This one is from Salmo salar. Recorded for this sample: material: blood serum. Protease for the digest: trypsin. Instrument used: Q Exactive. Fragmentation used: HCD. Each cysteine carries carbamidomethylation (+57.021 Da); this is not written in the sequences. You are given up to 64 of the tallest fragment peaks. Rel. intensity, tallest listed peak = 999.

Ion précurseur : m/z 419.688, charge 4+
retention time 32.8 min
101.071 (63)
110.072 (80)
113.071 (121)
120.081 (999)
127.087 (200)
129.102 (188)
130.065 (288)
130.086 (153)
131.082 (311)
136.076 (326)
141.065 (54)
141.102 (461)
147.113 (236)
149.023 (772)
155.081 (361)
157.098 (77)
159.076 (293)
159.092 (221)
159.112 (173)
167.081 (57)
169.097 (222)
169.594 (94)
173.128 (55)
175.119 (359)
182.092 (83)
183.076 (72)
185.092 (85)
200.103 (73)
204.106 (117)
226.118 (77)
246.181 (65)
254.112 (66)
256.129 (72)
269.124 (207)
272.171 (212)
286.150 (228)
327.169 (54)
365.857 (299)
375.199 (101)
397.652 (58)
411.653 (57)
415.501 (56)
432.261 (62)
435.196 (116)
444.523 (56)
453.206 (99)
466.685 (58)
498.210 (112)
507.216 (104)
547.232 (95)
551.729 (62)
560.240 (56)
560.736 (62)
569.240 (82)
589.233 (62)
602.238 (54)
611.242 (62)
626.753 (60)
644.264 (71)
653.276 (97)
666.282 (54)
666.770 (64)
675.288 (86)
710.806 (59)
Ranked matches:
1. TGPAPDSTTYTNWVK with a calcium ion in place of two protons (+37.947 Da) (unlocalised) (confidence 90%)
From protein: Complement component C6 (CO6, C0H9G0) | Location: 464-478 | Protein's organism: Salmo salar | Precursor neutral mass: 1674.723 Da
Identified fragments: 129.102 -> y1-H2O, 130.086 -> y1-NH3, 131.082 -> a2, 136.076 -> immonium Y, 141.065 -> b2-H2O, 147.113 -> y1, 159.076 -> b2, 159.092 -> immonium W, 226.118 -> internal-GPA, 246.181 -> y2, 256.129 -> b3, 327.169 -> b4, 432.261 -> y3, 666.282 -> y11-H2O 2+, 666.770 -> y11-NH3 2+, 675.288 -> y11 2+, 710.806 -> y12 2+